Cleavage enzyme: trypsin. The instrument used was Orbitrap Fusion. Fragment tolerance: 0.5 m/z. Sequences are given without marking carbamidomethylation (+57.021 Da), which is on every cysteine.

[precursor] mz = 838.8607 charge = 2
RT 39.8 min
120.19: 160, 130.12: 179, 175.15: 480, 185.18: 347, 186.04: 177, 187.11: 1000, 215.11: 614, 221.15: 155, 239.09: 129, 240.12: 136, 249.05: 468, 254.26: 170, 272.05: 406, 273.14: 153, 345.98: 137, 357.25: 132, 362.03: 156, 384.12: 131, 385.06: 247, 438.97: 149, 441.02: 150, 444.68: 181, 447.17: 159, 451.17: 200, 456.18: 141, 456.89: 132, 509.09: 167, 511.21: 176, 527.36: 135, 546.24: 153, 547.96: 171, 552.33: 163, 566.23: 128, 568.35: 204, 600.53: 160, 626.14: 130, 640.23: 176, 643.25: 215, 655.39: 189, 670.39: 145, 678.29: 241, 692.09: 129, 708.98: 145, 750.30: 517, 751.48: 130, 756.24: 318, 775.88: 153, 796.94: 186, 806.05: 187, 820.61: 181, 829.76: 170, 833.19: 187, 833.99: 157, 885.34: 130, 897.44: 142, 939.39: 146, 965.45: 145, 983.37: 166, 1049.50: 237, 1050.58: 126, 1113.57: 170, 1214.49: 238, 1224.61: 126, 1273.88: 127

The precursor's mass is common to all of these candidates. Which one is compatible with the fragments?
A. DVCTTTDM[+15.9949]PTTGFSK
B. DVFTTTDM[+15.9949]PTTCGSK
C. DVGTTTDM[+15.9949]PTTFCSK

DVFTTTDM[+15.9949]PTTCGSK, option B.

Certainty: 99%
Peak annotations: {"a2+": 187.11, "b2+": 215.11, "y7+": 750.30, "y11+": 1214.49, "y4+": 451.17, "y1-NH3+": 130.12, "p-H2O++": 829.76, "y10+": 1113.57, "y5+": 552.33, "immonium F": 120.19, "b3+": 362.03, "b5-H2O+": 546.24, "y8+": 897.44, "y7+ M+1": 751.48}